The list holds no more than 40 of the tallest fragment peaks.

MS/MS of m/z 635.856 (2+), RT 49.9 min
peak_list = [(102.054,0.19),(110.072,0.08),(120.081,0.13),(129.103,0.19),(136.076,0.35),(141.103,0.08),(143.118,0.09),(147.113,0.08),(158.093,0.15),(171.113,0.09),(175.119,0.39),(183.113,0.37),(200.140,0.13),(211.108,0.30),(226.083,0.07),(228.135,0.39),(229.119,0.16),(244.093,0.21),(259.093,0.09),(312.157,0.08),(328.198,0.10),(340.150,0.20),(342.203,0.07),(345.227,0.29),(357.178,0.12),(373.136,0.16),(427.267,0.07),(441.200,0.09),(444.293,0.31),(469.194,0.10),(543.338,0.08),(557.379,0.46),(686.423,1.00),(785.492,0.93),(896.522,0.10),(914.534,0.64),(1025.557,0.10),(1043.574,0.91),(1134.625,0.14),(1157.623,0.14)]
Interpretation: LNEEVEIVGIR
Confidence: 0.99
PTMs: none | Chemical formula: C55H95N15O19 | Explained intensity: 83% | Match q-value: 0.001 | Order not fixed by the main ion series: G9-I10
Matched peaks: 102.054 [Imm-E]; 143.118 [int. GI-CO]; 158.093 [y1-NH3]; 171.113 [int. GI]; 175.119 [y1]; 200.140 [a2]; 211.108 [b2-NH3]; 226.083 [int. NE-H2O]; 228.135 [b2]; 229.119 [int. EV]; 244.093 [int. NE]; 259.093 [int. EE]; 328.198 [y3-NH3]; 340.150 [b3-NH3]; 342.203 [int. VEI]; 345.227 [y3]; 357.178 [b3]; 373.136 [int. NEE]; 427.267 [y4-NH3]; 444.293 [y4]; 469.194 [b4-NH3]; 557.379 [y5]; 686.423 [y6]; 785.492 [y7]; 896.522 [y8-H2O]; 914.534 [y8]; 1025.557 [y9-H2O]; 1043.574 [y9]; 1157.623 [y10]

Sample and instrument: For digestion, trypsin was used. MS/MS acquired on Q Exactive.